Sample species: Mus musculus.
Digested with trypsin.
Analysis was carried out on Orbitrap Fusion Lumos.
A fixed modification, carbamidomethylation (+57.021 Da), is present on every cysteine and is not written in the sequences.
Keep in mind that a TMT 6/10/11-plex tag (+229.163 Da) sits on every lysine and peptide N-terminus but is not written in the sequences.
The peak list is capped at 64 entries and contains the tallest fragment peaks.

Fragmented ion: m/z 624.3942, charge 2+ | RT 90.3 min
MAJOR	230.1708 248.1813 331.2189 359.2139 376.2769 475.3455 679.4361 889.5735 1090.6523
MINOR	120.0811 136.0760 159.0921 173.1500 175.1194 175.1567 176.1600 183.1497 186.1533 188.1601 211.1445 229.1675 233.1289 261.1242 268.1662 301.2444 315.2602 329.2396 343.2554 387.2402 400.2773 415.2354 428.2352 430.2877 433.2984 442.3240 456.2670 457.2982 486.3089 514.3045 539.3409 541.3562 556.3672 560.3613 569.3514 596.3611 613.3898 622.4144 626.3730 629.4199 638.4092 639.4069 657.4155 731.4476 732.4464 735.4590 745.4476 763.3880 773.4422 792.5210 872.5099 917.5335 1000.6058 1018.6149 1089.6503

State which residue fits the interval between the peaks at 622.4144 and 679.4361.
Between the peaks lies a gap of 57.0217, matching glycine (G), for which the residue mass is 57.0215.

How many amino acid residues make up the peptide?
Residue count: 7.

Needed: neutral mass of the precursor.
The calculation (m/z − 1.00728) × 2 returns 1246.774 Da.

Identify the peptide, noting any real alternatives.
* EPLGFVK (prob. 99%)

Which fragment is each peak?
F immonium 120.0811, internal-PL-28 183.1497, internal-PL 211.1445, tag ion 230.1708, internal-PLG 268.1662, a1 331.2189, b1 359.2139, y1 376.2769, internal-PLGF 415.2354, b2 456.2670, y2 475.3455, internal-PLGFV 514.3045, a3 541.3562, b3 569.3514, y3 622.4144, b4 626.3730, y4 679.4361, a5 745.4476, b5 773.4422, y5 792.5210, b6 872.5099, y6 889.5735

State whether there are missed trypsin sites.
No.